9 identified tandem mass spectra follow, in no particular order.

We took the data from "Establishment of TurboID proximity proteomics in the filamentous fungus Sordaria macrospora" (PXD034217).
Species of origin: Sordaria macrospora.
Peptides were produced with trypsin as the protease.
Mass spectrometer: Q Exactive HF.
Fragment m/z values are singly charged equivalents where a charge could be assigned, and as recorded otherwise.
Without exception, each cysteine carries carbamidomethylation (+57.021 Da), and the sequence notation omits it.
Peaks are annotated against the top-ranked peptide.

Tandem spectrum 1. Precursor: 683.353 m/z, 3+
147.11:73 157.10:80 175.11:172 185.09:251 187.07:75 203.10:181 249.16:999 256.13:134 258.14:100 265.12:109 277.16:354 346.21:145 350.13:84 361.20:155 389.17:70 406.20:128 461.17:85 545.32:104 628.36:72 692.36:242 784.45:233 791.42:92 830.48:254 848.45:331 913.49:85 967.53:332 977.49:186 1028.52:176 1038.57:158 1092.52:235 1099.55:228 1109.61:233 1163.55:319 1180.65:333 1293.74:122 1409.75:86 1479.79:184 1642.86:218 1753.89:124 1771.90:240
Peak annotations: 147.11 y1; 346.21 y3; 830.48 y8; 967.53 y9; 1038.57 y10; 1109.61 y11; 1180.65 y12; 1293.74 y13; 1479.79 y15; 1642.86 y16; 1771.90 y17; 277.16 b2; 406.20 b3; 258.14 y2-NH3; 628.36 y6-NH3; 1753.89 y17-H2O; 249.16 a2; 187.07 internal-AD; 350.13 internal-YAD
Proposed sequence: YLEYADIAAAHGQLSVAQK
Assignment confidence: confident
Share of listed intensity explained: 54%
Order taken from the database: Y1-L2, A5-D6, G12-V16, A17-Q18

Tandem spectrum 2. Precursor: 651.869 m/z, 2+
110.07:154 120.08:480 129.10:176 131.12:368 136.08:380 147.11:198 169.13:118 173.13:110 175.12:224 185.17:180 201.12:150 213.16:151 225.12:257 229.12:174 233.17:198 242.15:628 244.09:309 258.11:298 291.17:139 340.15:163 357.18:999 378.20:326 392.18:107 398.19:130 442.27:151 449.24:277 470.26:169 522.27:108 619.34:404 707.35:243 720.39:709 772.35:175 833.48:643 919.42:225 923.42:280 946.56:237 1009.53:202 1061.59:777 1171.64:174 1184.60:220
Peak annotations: 147.11 y1; 291.17 y3; 378.20 y4; 449.24 y5; 619.34 y7; 720.39 y8; 833.48 y9; 946.56 y10; 1061.59 y11; 242.15 b2; 357.18 b3; 470.26 b4; 129.10 y1-H2O; 1171.64 y12-H2O; 225.12 b2-NH3; 340.15 b3-NH3; 442.27 a4; 201.12 internal-DI-CO; 229.12 internal-DI; 244.09 internal-QD
Proposed sequence: IQDIITGLASSGK
Assignment confidence: confident
Share of listed intensity explained: 62%
Order taken from the database: I1-Q2, G7-L8, S11-G12

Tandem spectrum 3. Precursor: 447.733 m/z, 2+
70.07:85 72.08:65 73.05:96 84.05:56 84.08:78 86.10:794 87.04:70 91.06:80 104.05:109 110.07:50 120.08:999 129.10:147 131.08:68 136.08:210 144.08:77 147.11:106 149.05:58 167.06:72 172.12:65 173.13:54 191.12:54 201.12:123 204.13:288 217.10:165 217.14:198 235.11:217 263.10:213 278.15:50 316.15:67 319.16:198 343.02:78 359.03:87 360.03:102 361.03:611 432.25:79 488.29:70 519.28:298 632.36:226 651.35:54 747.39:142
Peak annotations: 147.11 y1; 204.13 y2; 319.16 y3; 432.25 y4; 519.28 y5; 632.36 y6; 747.39 y7; 263.10 b2; 129.10 y1-H2O; 235.11 a2; 173.13 internal-IS-CO; 201.12 internal-IS; 316.15 internal-DIS; 84.08 imm K-NH3; 86.10 imm L/I; 120.08 imm F
Proposed sequence: FDISLDGK
Assignment confidence: confident
Share of listed intensity explained: 60%
Order taken from the database: none

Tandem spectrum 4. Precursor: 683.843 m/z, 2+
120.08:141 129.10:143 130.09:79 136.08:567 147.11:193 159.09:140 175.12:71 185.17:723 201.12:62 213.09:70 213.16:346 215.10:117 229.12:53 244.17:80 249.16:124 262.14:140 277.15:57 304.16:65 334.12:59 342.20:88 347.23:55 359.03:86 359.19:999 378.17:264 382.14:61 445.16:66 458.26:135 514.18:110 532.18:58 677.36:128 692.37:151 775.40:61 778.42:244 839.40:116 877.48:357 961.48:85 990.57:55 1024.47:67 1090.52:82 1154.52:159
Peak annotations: 147.11 y1; 262.14 y2; 359.19 y3; 458.26 y4; 692.37 y6; 839.40 y7; 1154.52 y9; 213.16 b2; 342.20 b3; 129.10 y1-H2O; 130.09 y1-NH3; 775.40 y7-CH4SO; 961.48 y8-CH4SO; 1090.52 y9-CH4SO; 185.17 a2; 201.12 internal-VE-CO; 213.09 internal-PD; 229.12 internal-VE; 334.12 internal-WM[+15.9949]; 382.14 internal-M[+15.9949]SF; 120.08 imm F; 159.09 imm W
Proposed sequence: IVEWM[+15.9949]SFVPDK
Assignment confidence: fairly confident
Share of listed intensity explained: 61%
Order taken from the database: I1-V2, S6-F7

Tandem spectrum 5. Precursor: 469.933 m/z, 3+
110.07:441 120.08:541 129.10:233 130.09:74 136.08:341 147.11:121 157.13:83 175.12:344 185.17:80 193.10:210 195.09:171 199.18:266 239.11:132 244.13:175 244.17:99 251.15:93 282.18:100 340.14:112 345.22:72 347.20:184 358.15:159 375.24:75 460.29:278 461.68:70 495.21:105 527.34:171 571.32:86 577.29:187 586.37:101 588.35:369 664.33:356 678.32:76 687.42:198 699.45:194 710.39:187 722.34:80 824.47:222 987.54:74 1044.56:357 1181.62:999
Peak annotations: 175.12 y1; 347.20 y3; 460.29 y4; 588.35 y5; 687.42 y6; 824.47 y7; 987.54 y8; 1044.56 y9; 1181.62 y10; 571.32 y5-NH3; 199.18 a2; 195.09 internal-HG; 251.15 internal-LH; 358.15 internal-HGY; 495.21 internal-HGYH; 110.07 imm H; 136.08 imm Y
Proposed sequence: ILHGYHVQITAR
Assignment confidence: confident
Share of listed intensity explained: 57%
Order taken from the database: T10-A11

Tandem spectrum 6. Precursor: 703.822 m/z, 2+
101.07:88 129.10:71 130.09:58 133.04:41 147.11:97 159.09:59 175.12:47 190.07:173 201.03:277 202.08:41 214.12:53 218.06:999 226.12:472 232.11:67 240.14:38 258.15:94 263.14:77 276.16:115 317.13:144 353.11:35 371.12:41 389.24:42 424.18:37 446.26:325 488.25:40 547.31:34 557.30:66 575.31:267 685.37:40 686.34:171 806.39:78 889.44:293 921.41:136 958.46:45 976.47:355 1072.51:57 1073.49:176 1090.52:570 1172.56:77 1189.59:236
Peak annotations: 147.11 y1; 276.16 y2; 389.24 y3; 446.26 y4; 575.31 y5; 889.44 y7; 976.47 y8; 1090.52 y9; 1189.59 y10; 218.06 b2; 317.13 b3; 129.10 y1-H2O; 130.09 y1-NH3; 258.15 y2-H2O; 557.30 y5-H2O; 686.34 y6-NH3; 958.46 y8-H2O; 1072.51 y9-H2O; 1073.49 y9-NH3; 1172.56 y10-NH3; 190.07 a2; 202.08 internal-NS; 214.12 internal-VN; 101.07 imm Q; 133.04 imm C(cam); 159.09 imm W
Proposed sequence: GCVNSWQEGLEK
Assignment confidence: confident
Share of listed intensity explained: 77%
Order taken from the database: G1-C2, W6-Q7

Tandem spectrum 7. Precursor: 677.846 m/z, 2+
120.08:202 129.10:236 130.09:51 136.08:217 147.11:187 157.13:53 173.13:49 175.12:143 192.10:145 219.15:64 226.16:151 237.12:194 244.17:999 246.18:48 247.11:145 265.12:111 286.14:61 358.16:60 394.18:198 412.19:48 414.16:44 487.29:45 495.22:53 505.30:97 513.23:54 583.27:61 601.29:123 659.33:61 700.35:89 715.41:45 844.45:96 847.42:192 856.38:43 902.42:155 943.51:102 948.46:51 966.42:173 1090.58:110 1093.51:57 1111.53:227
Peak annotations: 147.11 y1; 244.17 y2; 487.29 y4; 715.41 y6; 844.45 y7; 943.51 y8; 1090.58 y9; 265.12 b2; 412.19 b3; 1111.53 b9; 129.10 y1-H2O; 130.09 y1-NH3; 226.16 y2-H2O; 247.11 b2-H2O; 394.18 b3-H2O; 1093.51 b9-H2O; 237.12 a2; 358.16 internal-VEE; 120.08 imm F; 136.08 imm Y
Proposed sequence: YTFVEEVKDPK
Assignment confidence: confident
Share of listed intensity explained: 66%
Order taken from the database: Y1-T2, E6-V7, K8-D9

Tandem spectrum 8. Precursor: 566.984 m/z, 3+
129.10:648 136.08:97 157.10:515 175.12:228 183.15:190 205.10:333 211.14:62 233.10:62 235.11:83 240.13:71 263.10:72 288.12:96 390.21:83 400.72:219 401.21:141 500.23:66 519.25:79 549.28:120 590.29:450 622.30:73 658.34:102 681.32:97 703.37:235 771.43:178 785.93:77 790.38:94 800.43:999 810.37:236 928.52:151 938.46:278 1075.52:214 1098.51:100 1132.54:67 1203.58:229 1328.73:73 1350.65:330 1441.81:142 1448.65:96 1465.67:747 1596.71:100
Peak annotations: 175.12 y1; 390.21 y3; 519.25 y4; 590.29 y5; 703.37 y6; 800.43 y7; 400.72 y7++; 928.52 y8; 1328.73 y12; 1441.81 y13; 785.93 y14++; 658.34 b6; 771.43 b7; 240.13 b2-H2O; 288.12 internal-SEA
Proposed sequence: KELSEALKPIAESQR
Assignment confidence: confident
Share of listed intensity explained: 39%
Order taken from the database: S4-A6, S13-Q14

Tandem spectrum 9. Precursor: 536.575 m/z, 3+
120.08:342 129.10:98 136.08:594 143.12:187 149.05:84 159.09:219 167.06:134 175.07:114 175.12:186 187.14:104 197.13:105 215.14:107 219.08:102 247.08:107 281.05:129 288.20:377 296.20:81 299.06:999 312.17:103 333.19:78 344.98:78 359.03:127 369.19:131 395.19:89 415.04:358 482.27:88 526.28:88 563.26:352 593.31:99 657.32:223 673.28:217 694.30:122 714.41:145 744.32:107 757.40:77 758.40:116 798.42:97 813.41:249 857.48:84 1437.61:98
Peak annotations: 175.12 y1; 288.20 y2; 563.26 y4; 694.30 y5; 1437.61 y12; 143.12 a2; 395.19 internal-PPEA; 673.28 internal-PPEAYD; 136.08 imm Y
Proposed sequence: AVPPEAYDAMCDLR
Assignment confidence: fairly confident
Share of listed intensity explained: 31%
Order taken from the database: A1-V2, P3-A9, C11-D12